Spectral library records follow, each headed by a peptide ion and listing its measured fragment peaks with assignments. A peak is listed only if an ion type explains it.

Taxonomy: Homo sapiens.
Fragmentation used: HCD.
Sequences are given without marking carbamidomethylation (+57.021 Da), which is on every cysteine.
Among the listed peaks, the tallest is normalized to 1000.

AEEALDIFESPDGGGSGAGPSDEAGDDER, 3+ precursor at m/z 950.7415
[1362.5574, 138] (y_14+),
[1275.5095, 238] (y_13+),
[1218.5016, 190] (y_12+),
[1147.4585, 938] (y_11+),
[1090.4341, 721] (y_10+),
[1054.9314, 81] (y_22++),
[1018.4662, 76] (b_9+),
[993.3865, 211] (y_9+),
[916.8674, 577] (y_20++),
[907.8659, 157] (y_20-H2O++),
[906.3570, 299] (y_8+),
[889.4393, 78] (b_8+),
[873.3502, 1000] (y_19++),
[864.3444, 173] (y_19-H2O++),
[791.3225, 332] (y_7+),
[742.3657, 424] (b_7+),
[662.2777, 379] (y_6+),
[629.2806, 586] (b_6+),
[611.2643, 66] (b_6-H2O+),
[591.2386, 478] (y_5+),
[574.2312, 296] (y_11++),
[545.7218, 418] (y_10++),
[514.2556, 172] (b_5+),
[471.1884, 65] (int(PDGGGS)),
[429.2012, 150] (int(EALD)),
[419.1895, 214] (y_3+),
[401.1719, 286] (b_4+),
[330.1314, 341] (b_3+),
[304.1633, 589] (y_2+),
[300.1223, 55] (int(SPD)),
[277.1214, 70] (int(FE)),
[201.0888, 319] (b_2+),
[175.1198, 183] (y_1+),
[173.0932, 54] (a_2+),
[155.0822, 66] (int(GP)),
[120.0816, 71] (imm F)
How sure: confident, 99%

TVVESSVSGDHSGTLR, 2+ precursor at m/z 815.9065
[1430.6895, 232] (y_14+),
[1331.6292, 344] (y_13+),
[1202.5752, 514] (y_12+),
[1115.5414, 260] (y_11+),
[1028.5049, 348] (y_10+),
[929.4432, 1000] (y_9+),
[842.4156, 392] (y_8+),
[806.8976, 166] (precursor-H2O++),
[715.8505, 474] (y_14++),
[706.8485, 69] (y_14-H2O++),
[670.3655, 565] (y_6+),
[666.3176, 178] (y_13++),
[657.3026, 62] (y_13-H2O++),
[601.7908, 158] (y_12++),
[585.2921, 64] (b_6-H2O+),
[533.3079, 96] (y_5+),
[465.2305, 57] (y_9++),
[446.2725, 60] (y_4+),
[429.2332, 83] (b_4+),
[300.1915, 241] (b_3+),
[229.1187, 92] (int(VE)),
[217.0823, 42] (int(ES)),
[201.1239, 902] (b_2+),
[175.1192, 59] (y_1+),
[173.1288, 570] (a_2+)
How sure: confident, 99%

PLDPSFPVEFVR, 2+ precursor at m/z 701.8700
[1305.6750, 42] (y_11+),
[1192.5935, 224] (y_10+),
[1077.5713, 1000] (y_9+),
[1060.5414, 19] (y_9-NH3+),
[1059.5549, 28] (y_9-H2O+),
[980.5153, 96] (y_8+),
[893.4874, 108] (y_7+),
[746.4177, 452] (y_6+),
[729.3837, 15] (y_6-NH3+),
[657.3235, 24] (b_6+),
[649.3614, 20] (y_5+),
[639.3078, 20] (b_6-H2O+),
[550.2966, 23] (y_4+),
[539.2878, 69] (y_9++),
[510.2560, 27] (b_5+),
[473.2398, 31] (int(FPVE)),
[447.2439, 35] (y_7++),
[421.2524, 38] (y_3+),
[373.7101, 39] (y_6++),
[332.1583, 18] (int(PSF)),
[326.1703, 492] (b_3+),
[314.1496, 39] (int(PSF-H2O)),
[300.1193, 38] (int(DPS)),
[298.1748, 28] (a_3+),
[282.1069, 53] (int(DPS-H2O)),
[213.0865, 19] (int(DP)),
[211.1437, 158] (b_2+),
[197.1280, 36] (int(PV)),
[185.0913, 35] (int(PS)),
[183.1489, 393] (a_2+),
[175.1187, 58] (y_1+),
[169.1335, 38] (int(PV-CO)),
[167.0816, 18] (int(PS-H2O)),
[120.0806, 46] (imm F)
How sure: confident, 99%

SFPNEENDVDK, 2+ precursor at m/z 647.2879
[1059.4691, 489] (y_9+),
[962.4098, 332] (y_8+),
[945.3938, 84] (y_8-NH3+),
[848.3658, 259] (y_7+),
[719.3253, 207] (y_6+),
[590.2778, 107] (y_5+),
[530.2348, 1000] (y_9++),
[521.7212, 97] (y_9-NH3++),
[521.2261, 64] (y_9-H2O++),
[361.2088, 218] (y_3+),
[341.1460, 70] (int(PNE)),
[262.1409, 118] (y_2+),
[212.1035, 282] (int(PN)),
[207.1139, 767] (a_2+),
[147.1137, 58] (y_1+),
[130.0871, 61] (y_1-NH3+),
[129.1033, 46] (y_1-H2O+),
[120.0817, 54] (imm F)
How sure: confident, 99%